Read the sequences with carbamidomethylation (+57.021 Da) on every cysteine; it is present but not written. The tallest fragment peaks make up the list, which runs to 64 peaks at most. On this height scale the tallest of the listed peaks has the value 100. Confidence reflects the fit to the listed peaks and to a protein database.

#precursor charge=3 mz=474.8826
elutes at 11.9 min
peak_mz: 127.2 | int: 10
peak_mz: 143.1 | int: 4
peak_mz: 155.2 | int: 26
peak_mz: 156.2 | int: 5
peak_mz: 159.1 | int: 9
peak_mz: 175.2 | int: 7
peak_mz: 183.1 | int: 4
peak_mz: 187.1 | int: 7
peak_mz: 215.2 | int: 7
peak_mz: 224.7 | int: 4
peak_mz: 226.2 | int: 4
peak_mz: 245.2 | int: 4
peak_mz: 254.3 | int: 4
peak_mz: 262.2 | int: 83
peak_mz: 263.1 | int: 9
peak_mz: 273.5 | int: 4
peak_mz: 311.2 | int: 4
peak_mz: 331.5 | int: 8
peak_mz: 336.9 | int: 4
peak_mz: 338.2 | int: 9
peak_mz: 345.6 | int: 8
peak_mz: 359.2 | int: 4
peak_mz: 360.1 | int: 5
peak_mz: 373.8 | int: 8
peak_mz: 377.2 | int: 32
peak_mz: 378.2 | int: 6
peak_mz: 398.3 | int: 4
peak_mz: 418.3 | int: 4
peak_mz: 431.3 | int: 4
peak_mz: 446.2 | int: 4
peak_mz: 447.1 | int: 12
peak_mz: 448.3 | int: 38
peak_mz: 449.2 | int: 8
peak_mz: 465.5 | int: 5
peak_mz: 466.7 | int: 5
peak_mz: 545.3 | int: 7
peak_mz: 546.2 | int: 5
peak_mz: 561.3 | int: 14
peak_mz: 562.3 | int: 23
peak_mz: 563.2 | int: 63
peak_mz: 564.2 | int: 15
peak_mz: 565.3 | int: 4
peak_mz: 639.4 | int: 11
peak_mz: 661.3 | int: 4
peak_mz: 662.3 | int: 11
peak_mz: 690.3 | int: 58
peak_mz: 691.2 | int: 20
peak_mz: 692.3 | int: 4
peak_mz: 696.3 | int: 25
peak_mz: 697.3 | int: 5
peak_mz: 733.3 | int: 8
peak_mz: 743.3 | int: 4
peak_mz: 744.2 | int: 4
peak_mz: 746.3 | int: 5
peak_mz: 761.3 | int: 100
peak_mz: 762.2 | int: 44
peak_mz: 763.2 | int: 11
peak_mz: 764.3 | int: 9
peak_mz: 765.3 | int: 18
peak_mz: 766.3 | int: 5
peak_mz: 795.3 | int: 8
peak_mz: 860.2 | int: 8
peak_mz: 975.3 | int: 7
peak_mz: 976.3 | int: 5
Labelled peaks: 175.2 (y1); 262.2 (y2); 448.3 (y3); 561.3 (y4); 860.2 (y7); 563.2 (b5); 245.2 (y2-NH3); 545.3 (b5-H2O); 159.1 (immonium W); 449.2 (y3 isotope); 564.2 (b5 isotope)
Matches:
1) MSTQDPSDLWSR | firm
Modified residues: none | Mass error: +1.0 ppm | Share of listed intensity explained: 30% | Bond coverage: 5 of 11 | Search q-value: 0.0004 | Protein match: Dual adapter for phosphotyrosine and 3-phosphotyrosine and 3-phosphoinositide (DAPP1, Q9UN19) | Location: 11-22 | Taxon: Homo sapiens | Measured neutral mass: 1421.626 Da | Order not fixed by the main ion series: M1-D5, P6-D8

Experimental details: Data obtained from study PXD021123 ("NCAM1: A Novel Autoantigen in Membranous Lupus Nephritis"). The sample was sourced from Homo sapiens. The digestion used trypsin. Run on Orbitrap Fusion Lumos. Fragment masses are of low resolution, good to about 0.5 m/z.